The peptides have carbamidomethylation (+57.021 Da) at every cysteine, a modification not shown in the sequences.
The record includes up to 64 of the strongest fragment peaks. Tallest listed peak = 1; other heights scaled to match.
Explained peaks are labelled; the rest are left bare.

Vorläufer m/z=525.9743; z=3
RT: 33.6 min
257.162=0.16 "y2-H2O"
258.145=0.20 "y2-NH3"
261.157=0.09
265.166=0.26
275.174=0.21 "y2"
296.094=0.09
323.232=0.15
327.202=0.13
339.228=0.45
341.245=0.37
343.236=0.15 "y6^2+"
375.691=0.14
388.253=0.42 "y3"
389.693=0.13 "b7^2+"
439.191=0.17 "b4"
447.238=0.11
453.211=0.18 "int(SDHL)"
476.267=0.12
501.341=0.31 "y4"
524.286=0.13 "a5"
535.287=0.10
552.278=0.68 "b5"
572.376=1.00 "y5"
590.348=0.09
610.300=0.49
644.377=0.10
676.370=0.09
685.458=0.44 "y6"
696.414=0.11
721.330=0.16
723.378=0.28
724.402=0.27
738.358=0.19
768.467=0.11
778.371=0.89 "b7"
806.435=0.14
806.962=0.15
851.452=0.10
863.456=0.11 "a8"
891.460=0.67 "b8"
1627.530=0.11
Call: VSDHLPEIIAIIQK (confident, 99%)
Chemical formula: C72H122N18O21; Monoisotopic mass: 1574.9032 Da; Explained intensity: 57%; Cleavages seen: 8 of 13; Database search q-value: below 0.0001; Protein: Cysteine--tRNA ligase (cysS, A0A7Y4IK61); Species: Myxococcus xanthus; Measured neutral mass: 1574.901 Da; Stretches of unproven order: V1-H4, P6-E7, Q13-K14

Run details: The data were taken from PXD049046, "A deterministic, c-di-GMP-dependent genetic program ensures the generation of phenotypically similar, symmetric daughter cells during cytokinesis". Sample origin: Myxococcus xanthus. Experimental condition: material: cells; treatment: biotin 100 µM and cephalexin 35 µg/ml; time: 4 h; medium: 1% CTT liquid medium; extract: streptavidin enrichment of biotinylated proteins, on-bead tryptic digest. Enzyme used for proteolysis: trypsin. Spectra from Orbitrap Exploris 480, fragmentation method HCD.